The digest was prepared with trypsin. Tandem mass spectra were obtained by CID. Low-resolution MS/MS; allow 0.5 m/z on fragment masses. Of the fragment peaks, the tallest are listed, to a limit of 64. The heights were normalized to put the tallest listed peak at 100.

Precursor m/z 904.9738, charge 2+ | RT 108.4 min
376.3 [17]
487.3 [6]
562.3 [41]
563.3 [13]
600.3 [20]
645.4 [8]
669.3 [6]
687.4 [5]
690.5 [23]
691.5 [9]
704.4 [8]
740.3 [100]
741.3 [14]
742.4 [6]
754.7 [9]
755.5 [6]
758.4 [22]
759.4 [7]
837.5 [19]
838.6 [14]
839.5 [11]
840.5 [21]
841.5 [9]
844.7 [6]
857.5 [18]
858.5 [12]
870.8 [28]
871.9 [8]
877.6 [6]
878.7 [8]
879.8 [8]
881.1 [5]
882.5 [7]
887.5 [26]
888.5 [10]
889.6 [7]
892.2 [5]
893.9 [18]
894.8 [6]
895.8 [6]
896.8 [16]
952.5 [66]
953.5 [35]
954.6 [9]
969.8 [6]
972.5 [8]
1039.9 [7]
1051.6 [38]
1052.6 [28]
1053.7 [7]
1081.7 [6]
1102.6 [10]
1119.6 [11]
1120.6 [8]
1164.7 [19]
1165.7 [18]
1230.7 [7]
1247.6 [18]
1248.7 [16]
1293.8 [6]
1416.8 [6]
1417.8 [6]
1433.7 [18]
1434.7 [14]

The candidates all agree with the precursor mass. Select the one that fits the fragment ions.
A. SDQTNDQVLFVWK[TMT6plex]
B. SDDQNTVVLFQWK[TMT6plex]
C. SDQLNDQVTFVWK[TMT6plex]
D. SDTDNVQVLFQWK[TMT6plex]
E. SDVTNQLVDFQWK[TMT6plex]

The answer is E, SDVTNQLVDFQWK[TMT6plex]. How many b and y ions match? 6 for A, 8 for B, 5 for C, 8 for D and 16 for E.

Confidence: almost certain, 99%
Peaks accounted for: y1 at 376.3; y2 at 562.3; y3 at 690.5; y4 at 837.5; y5 at 952.5; y6 at 1051.6; y7 at 1164.7; y9++ at 704.4; y10++ at 754.7; b6 at 645.4; b7 at 758.4; b8 at 857.5; b9 at 972.5; b10 at 1119.6; b11 at 1247.6; b12 at 1433.7; b7-H2O at 740.3; b8-NH3 at 840.5; b10-NH3 at 1102.6; b11-NH3 at 1230.7; b12-NH3 at 1416.8; y2 13C at 563.3; y3 13C at 691.5; b7-H2O 13C at 741.3; b7 13C at 759.4; b8-NH3 13C at 841.5; b8 13C at 858.5; y5 13C at 953.5; y6 13C at 1052.6; b10 13C at 1120.6; y7 13C at 1165.7; b11 13C at 1248.7; b12-NH3 13C at 1417.8; b12 13C at 1434.7